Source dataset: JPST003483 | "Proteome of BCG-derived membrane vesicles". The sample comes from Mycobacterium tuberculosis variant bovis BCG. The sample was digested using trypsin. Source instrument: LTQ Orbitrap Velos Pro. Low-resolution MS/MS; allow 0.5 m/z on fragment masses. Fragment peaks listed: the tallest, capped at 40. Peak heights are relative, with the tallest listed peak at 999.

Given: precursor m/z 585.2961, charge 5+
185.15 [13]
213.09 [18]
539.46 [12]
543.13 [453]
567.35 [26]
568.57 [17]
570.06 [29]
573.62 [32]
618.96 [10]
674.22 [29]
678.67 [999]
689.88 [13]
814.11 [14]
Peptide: LVPSGVLHAATDHPGYAEHIAAAGDAEPR, weak
Measured neutral mass: 2921.444 Da
Assigned peaks:
m/z 570.06: y5-NH3